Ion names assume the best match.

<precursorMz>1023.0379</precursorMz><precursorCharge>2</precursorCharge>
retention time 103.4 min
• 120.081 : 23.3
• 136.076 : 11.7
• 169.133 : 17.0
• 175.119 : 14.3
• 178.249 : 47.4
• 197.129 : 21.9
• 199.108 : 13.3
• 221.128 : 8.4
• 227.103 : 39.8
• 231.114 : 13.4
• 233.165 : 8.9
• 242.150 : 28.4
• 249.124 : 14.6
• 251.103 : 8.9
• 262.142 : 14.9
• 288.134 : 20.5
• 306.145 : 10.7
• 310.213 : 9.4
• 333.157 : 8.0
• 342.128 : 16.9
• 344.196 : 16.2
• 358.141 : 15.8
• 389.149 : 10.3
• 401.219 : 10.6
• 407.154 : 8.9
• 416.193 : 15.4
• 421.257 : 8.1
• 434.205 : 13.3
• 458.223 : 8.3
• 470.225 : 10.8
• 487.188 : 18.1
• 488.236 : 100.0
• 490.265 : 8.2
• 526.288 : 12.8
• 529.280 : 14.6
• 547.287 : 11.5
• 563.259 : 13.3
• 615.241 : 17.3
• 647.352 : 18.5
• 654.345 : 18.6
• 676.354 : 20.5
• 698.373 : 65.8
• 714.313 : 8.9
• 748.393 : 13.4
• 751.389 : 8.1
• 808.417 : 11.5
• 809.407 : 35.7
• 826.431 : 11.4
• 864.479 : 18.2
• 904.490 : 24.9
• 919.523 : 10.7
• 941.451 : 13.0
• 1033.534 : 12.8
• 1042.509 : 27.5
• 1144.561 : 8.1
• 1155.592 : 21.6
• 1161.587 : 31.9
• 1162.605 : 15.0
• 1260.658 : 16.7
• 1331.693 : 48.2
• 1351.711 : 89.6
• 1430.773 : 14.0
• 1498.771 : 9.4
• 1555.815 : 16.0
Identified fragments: 262.142 y2 | 488.236 y4 | 698.373 y6 | 826.431 y7 | 941.451 y8 | 1042.509 y9 | 1155.592 y10 | 1351.711 y12 | 676.354 y12++ | 1498.771 y13 | 1555.815 y14 | 242.150 b3 | 490.265 b5 | 547.287 b6 | 470.225 y4-H2O | 808.417 y7-H2O | 809.407 y7-NH3 | 529.280 b6-H2O | 169.133 int PV-CO | 197.129 int PV | 199.108 int PE-CO | 221.128 int FT-CO | 227.103 int PE | 231.114 int FT-H2O | 249.124 int FT | 288.134 int FTG-H2O | 306.145 int FTG | 310.213 int PVI | 342.128 int PED | 344.196 int FPV | 401.219 int GFPV | 458.223 int ITDQ | 526.288 int PVITD | 654.345 int PVITDQ | 120.081 imm. F
Match: GAIFTGFPVITDQPLPEDK [99%]
Modifications: none; Monoisotopic mass: 2044.0517 Da; Share of listed intensity explained: 63%; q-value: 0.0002; Observed mass: 2044.061 Da; Termini: one end was not made by the enzyme; Residues the ladder does not order: G1-I3, F4-T5, P8-V9, P14-L15, P16-E17, D18-K19

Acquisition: The sample material stems from Moorella thermoacetica ATCC 39073. The sample: strain: ATCC 39073. Proteins were digested with trypsin. Fragmentation: HCD; instrument: Orbitrap Fusion Lumos.